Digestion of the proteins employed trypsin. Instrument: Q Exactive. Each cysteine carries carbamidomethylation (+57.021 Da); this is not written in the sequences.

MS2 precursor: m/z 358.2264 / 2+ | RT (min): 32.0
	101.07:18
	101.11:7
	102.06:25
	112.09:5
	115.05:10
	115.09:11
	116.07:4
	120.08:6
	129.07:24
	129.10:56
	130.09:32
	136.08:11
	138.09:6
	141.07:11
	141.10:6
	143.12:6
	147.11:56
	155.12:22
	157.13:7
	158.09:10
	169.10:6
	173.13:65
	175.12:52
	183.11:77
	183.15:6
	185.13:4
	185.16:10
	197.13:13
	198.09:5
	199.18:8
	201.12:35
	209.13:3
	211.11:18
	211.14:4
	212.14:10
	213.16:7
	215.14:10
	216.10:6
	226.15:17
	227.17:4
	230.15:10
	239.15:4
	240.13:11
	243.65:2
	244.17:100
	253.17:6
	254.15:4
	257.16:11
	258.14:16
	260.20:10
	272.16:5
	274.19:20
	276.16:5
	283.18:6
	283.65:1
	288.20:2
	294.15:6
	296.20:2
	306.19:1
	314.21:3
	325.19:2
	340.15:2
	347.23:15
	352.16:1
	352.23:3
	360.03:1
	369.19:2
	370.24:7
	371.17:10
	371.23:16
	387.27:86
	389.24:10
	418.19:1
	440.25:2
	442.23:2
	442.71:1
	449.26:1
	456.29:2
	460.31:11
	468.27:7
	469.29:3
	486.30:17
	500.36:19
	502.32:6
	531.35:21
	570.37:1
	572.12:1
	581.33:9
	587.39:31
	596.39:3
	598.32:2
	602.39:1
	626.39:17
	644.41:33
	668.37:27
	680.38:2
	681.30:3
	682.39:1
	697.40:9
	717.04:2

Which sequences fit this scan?
#1 AGSILVR: 99%

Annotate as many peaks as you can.
ion	m/z
y1+	175.12
y2+	274.19
y3+	387.27
y4+	500.36
y5+	587.39
y6+	644.41
b2+	129.07
b3+	216.10
y1-NH3+	158.09
y2-NH3+	257.16
y3-NH3+	370.24
y6-H2O+	626.39
b3-H2O+	198.09
a2+	101.07
GSI-H2O internal	240.13
GSI internal	258.14
SIL-H2O internal	296.20
SIL internal	314.21
imm. R-NH3	112.09
Likely interfering peptide: GGAALSLK (2+, m/z 358.72): b2+ 115.05, y1+ 147.11, y2+ 260.20, y3+ 347.23, y4+ 460.31, y5+ 531.35, y6+ 602.39